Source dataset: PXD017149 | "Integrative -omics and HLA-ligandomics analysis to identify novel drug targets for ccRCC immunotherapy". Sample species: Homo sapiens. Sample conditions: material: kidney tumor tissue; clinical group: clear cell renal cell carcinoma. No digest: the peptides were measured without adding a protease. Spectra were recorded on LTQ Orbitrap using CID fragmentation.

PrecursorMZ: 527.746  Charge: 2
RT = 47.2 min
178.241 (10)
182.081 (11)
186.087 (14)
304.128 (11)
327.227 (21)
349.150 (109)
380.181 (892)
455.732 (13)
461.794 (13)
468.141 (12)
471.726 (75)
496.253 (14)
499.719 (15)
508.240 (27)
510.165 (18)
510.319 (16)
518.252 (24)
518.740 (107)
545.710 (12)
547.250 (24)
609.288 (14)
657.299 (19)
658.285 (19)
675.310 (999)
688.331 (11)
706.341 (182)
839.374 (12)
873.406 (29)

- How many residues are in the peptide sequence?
  9 residues long.

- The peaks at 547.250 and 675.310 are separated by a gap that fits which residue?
  The spacing comes out at 128.060. That corresponds to glutamine (Q), residue mass 128.059.

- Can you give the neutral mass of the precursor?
  1053.477 Da, where the mass equals 2 times (m/z − 1.00728).

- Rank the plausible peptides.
  GQYPTQPTY (confident, 99%)

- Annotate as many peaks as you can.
  182.08 = y1 | 380.18 = y3 | 508.24 = y4 | 609.29 = y5 | 706.34 = y6 | 186.09 = b2 | 349.15 = b3 | 547.25 = b5 | 675.31 = b6 | 873.41 = b8 | 688.33 = y6-H2O | 657.30 = b6-H2O | 658.29 = b6-NH3 | 518.74 = precursor-H2O++